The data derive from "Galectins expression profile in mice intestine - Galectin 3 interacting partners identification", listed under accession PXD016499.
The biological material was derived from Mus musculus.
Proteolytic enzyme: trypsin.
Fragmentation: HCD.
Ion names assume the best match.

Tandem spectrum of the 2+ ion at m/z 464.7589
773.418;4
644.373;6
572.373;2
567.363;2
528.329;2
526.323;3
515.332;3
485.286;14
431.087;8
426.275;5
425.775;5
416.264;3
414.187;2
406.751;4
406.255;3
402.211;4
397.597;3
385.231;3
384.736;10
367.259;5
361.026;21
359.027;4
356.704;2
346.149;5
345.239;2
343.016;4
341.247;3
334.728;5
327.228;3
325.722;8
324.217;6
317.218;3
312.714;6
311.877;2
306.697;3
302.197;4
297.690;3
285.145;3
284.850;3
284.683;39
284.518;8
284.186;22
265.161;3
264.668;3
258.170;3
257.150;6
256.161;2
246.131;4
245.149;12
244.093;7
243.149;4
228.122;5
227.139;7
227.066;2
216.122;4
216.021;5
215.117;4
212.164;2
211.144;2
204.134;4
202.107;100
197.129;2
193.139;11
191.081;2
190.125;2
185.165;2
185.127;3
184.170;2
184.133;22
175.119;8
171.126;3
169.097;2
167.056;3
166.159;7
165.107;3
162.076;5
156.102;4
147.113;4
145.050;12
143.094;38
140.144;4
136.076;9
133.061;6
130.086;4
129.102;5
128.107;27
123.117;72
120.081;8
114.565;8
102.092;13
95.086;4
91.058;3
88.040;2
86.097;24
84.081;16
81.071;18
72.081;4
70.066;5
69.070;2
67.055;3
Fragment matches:
175.119,y1
416.264,y3
515.332,y4
258.170,y4²⁺
644.373,y5
773.418,y6
156.102,b1
285.145,b2
414.187,b3
128.107,a1
257.150,a2
72.081,immonium V
86.097,immonium L/I
Possible peptides:
1) (ac)-IEEVIQR (unlikely)